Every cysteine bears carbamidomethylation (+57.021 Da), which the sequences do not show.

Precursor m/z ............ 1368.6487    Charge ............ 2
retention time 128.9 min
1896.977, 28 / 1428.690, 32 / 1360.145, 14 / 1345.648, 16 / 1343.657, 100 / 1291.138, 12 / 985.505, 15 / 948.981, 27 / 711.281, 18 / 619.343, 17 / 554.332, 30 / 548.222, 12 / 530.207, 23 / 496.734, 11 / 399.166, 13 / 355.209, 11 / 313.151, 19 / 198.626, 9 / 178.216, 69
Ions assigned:
y5: 619.343
y9: 985.505
y13: 1343.657
y19: 1896.977
y19++: 948.981
b5: 548.222
b6 +Y: 711.281
b4-H2O: 399.166
b5-H2O: 530.207
p-NH3++: 1360.145
PGSA internal: 313.151
PGSALK internal: 554.332
Sequence: [Gln->pyro-Glu]-QAFSMYEPGSALKPFGGPPGDELTTR (0.60)

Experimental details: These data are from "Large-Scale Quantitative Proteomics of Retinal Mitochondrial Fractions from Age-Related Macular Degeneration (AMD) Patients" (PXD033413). The origin of the sample is Homo sapiens. The digestion used trypsin. Data were collected on Orbitrap Fusion Lumos.